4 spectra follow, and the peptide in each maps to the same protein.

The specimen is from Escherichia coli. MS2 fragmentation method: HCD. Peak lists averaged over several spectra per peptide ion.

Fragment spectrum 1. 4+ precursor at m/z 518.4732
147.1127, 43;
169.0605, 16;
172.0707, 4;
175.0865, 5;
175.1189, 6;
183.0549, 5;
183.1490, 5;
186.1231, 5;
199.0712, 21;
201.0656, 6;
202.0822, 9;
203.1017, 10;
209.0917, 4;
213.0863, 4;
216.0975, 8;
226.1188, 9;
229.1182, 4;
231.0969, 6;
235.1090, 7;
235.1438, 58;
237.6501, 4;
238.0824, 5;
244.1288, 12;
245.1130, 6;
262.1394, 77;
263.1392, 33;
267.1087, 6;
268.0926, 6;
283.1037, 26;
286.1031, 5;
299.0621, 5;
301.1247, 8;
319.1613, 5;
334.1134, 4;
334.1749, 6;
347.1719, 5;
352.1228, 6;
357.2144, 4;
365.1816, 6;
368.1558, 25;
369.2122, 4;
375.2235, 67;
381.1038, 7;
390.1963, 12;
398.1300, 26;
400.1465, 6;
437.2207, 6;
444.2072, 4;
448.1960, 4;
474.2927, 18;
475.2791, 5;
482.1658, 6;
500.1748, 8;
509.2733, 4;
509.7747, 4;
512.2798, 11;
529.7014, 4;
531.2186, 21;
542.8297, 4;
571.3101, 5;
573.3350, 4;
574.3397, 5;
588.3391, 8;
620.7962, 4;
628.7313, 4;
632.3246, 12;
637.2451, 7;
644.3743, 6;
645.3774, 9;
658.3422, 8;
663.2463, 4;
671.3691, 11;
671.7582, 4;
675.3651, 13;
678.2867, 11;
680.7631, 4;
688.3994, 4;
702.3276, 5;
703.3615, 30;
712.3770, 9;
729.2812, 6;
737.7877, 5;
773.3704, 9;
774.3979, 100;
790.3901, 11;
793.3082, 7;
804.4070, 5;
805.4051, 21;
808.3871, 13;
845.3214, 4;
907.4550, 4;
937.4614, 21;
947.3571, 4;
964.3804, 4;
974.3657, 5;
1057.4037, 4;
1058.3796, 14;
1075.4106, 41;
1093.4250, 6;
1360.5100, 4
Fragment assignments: 147.1127 = y1 | 262.1394 = y2 | 375.2235 = y3 | 474.2927 = y4 | 237.6501 = y4(2+) | 588.3391 = y5 | 675.3651 = y6 | 790.3901 = y7 | 244.1288 = y2-H2O | 245.1130 = y2-NH3 | 357.2144 = y3-H2O | 571.3101 = y5-NH3 | 658.3422 = y6-NH3 | 773.3704 = y7-NH3 | 169.0605 = b2-H2O | 283.1037 = b3-H2O | 398.1300 = b4-H2O | 845.3214 = b7-H2O | 974.3657 = b8-H2O | 448.1960 = int(FYH) | 263.1392 = y2 13C
Interpretation: EGNDFYHEMT[+57.0215]DSNVIDK
Certainty: 99%

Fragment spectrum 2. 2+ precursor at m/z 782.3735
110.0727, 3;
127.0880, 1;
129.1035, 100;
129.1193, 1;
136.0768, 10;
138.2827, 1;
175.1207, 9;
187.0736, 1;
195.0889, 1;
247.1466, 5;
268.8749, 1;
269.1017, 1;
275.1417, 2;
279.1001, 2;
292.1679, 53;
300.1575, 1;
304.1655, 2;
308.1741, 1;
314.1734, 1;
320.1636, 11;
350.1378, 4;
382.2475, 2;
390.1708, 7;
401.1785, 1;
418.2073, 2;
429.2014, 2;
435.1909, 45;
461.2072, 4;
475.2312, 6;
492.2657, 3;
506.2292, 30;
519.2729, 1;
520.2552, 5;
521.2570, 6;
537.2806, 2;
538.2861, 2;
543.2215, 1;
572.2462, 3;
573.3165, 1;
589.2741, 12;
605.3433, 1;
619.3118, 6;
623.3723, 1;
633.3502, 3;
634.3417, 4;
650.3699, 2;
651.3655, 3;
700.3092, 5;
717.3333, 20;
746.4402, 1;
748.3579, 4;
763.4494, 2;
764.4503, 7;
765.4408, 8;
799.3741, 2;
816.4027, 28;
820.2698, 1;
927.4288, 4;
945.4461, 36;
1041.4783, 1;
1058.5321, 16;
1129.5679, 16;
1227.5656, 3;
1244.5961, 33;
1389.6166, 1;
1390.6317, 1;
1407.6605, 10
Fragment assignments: 175.1207 = y1 | 304.1655 = y2 | 418.2073 = y3 | 475.2312 = y4 | 589.2741 = y5 | 717.3333 = y6 | 816.4027 = y7 | 945.4461 = y8 | 1058.5321 = y9 | 1129.5679 = y10 | 1244.5961 = y11 | 1407.6605 = y12 | 320.1636 = b2 | 435.1909 = b3 | 506.2292 = b4 | 619.3118 = b5 | 748.3579 = b6 | 401.1785 = y3-NH3 | 572.2462 = y5-NH3 | 700.3092 = y6-NH3 | 799.3741 = y7-NH3 | 927.4288 = y8-H2O | 521.2570 = y9-NH3(2+) | 1227.5656 = y11-NH3 | 1390.6317 = y12-NH3 | 129.1035 = a1 | 292.1679 = a2 | 187.0736 = int(DA) | 279.1001 = int(YD) | 300.1575 = int(DAL) | 314.1734 = int(ALE) | 350.1378 = int(YDA) | 429.2014 = int(DALE) | 136.0768 = imm. Y
Interpretation: [+57.0215]-VYDALEVQNGNER
Certainty: 99%

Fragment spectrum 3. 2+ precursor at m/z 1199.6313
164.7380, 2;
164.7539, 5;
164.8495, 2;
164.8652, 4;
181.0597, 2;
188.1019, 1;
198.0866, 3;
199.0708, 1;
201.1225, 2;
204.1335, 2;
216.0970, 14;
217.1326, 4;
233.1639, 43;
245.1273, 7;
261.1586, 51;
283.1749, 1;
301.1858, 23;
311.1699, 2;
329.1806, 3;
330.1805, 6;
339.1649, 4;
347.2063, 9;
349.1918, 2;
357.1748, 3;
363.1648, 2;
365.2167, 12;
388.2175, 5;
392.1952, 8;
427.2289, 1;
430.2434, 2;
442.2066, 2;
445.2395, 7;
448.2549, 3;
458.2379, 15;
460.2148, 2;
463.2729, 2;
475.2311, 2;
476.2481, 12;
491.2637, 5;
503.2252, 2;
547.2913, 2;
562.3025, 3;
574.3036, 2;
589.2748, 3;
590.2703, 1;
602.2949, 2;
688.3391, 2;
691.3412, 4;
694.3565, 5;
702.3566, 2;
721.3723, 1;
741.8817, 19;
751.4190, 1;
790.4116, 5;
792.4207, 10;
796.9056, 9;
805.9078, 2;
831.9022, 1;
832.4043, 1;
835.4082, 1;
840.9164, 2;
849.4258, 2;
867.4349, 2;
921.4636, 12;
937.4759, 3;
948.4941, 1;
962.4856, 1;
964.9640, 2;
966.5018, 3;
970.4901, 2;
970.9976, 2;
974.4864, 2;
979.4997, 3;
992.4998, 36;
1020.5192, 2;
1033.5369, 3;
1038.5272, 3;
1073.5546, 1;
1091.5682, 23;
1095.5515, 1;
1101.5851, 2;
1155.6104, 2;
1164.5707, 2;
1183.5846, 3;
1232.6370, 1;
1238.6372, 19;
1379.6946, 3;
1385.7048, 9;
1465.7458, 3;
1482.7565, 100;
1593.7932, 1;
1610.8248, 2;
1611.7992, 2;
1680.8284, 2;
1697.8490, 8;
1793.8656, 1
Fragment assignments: 204.1335 = y2 | 301.1858 = y3 | 388.2175 = y4 | 445.2395 = y5 | 792.4207 = y8 | 921.4636 = y9 | 992.4998 = y10 | 1091.5682 = y11 | 1238.6372 = y12 | 1385.7048 = y13 | 1482.7565 = y14 | 741.8817 = y14(2+) | 1610.8248 = y15 | 805.9078 = y15(2+) | 1697.8490 = y16 | 849.4258 = y16(2+) | 979.4997 = y18(2+) | 283.1749 = y3-H2O | 427.2289 = y5-H2O | 974.4864 = y10-H2O | 1073.5546 = y11-H2O | 1593.7932 = y15-NH3 | 796.9056 = y15-H2O(2+) | 1680.8284 = y16-NH3 | 840.9164 = y16-NH3(2+) | 970.4901 = y18-H2O(2+) | 970.9976 = y18-NH3(2+) | 188.1019 = int(SQ-CO) | 198.0866 = int(SQ-H2O) | 201.1225 = int(LS) | 216.0970 = int(SQ) | 217.1326 = int(PF-CO) | 233.1639 = int(FL-CO) | 245.1273 = int(PF) | 261.1586 = int(FL) | 311.1699 = int(LSQ-H2O) | 329.1806 = int(LSQ) | 392.1952 = int(PFF) | 460.2148 = int(SQPF) | 476.2481 = int(FLSQ) | 491.2637 = int(PFFV) | 547.2913 = int(R[+43.0058]FLS) | 562.3025 = int(PFFVA) | 691.3412 = int(PFFVAE)
Interpretation: IQR[+43.0058]FLSQPFFVAEVFTGSPGK
Certainty: 99%

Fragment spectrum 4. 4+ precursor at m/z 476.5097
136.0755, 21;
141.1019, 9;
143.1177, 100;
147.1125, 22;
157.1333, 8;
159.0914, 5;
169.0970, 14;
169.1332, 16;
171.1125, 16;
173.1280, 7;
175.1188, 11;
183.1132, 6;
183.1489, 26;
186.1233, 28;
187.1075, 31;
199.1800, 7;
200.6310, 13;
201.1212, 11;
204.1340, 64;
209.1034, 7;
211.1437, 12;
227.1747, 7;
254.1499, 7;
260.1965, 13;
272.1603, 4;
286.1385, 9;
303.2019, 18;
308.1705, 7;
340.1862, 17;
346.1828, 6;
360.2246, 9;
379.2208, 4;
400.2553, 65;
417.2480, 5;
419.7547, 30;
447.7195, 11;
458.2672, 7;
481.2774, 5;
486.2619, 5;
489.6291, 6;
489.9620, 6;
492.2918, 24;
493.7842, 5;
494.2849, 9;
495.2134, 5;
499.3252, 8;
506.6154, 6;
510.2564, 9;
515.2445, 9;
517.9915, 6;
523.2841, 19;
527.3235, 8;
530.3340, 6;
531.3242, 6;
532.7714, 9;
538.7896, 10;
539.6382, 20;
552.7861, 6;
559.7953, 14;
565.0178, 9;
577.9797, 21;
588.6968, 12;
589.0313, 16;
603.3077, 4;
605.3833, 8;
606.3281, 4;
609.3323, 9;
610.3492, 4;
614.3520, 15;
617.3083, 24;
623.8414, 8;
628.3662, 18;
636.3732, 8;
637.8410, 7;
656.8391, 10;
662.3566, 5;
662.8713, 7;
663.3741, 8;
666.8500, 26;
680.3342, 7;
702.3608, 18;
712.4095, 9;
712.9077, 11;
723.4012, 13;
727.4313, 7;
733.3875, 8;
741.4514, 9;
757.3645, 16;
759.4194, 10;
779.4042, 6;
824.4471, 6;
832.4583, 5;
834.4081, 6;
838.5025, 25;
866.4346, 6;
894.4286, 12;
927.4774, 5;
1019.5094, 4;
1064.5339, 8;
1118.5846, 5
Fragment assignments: 147.1125 = y1 | 204.1340 = y2 | 303.2019 = y3 | 400.2553 = y4 | 200.6310 = y4(2+) | 499.3252 = y5 | 628.3662 = y6 | 741.4514 = y7 | 838.5025 = y8 | 419.7547 = y8(2+) | 171.1125 = b2 | 286.1385 = b3 | 186.1233 = y2-H2O | 187.1075 = y2-NH3 | 610.3492 = y6-H2O | 143.1177 = a2 | 254.1499 = int(PVG) | 340.1862 = int(PIE) | 495.2134 = int(DLEH)
Interpretation: GLDVK[+58.0055]DLEHPIEVPVGK
Certainty: 99%

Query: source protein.
ATP synthase subunit beta (atpD, P0ABB4).

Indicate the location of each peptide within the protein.
VYDALEVQNGNER (26-38), GLDVKDLEHPIEVPVGK (66-82), EGNDFYHEMTDSNVIDK (186-202), IQRFLSQPFFVAEVFTGSPGK (397-417).

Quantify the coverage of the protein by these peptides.
Of the 460 residues in the protein, the peptides cover 68, or 15%.